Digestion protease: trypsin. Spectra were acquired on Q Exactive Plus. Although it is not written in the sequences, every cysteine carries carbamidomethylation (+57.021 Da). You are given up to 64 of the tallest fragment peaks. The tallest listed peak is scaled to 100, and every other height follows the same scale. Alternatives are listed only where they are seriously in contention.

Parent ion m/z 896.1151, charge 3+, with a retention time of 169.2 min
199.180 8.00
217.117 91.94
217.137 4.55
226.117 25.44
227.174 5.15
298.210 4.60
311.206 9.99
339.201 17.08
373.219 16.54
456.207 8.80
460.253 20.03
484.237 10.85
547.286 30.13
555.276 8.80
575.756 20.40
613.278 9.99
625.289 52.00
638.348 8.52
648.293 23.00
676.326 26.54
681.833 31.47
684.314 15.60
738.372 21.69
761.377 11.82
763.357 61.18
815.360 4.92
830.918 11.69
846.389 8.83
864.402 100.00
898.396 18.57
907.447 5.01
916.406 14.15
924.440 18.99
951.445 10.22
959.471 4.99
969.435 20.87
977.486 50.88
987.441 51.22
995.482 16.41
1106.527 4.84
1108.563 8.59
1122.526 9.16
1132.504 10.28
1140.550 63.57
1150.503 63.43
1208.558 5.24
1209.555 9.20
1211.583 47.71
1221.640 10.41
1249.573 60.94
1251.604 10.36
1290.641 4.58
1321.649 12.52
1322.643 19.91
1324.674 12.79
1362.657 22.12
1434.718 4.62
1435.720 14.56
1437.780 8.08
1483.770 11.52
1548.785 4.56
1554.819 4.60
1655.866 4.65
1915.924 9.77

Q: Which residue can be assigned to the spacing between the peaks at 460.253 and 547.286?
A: The peaks are 87.033 apart, matching serine (S) with residue mass 87.032.

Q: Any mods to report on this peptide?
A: No, there is none to report.

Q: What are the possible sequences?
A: APSAEVEMTAYVLLAYLTSESSRPT [almost certain, 98%]

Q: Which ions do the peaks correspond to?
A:
199.180	LL-CO internal
217.117	y2
227.174	LL internal
298.210	LLA internal
373.219	y3
456.207	b5
460.253	y4
484.237	PSAEV internal
547.286	y5
555.276	b6
613.278	PSAEVE internal
676.326	y6
684.314	b7
763.357	y7
815.360	b8
846.389	y8-H2O
864.402	y8
898.396	b9-H2O
916.406	b9
959.471	y9-H2O
969.435	b10-H2O
977.486	y9
987.441	b10
1132.504	b11-H2O
1140.550	y10
1150.503	b11
1211.583	y11
1249.573	b12
1324.674	y12
1362.657	b13

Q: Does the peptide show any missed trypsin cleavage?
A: Zero.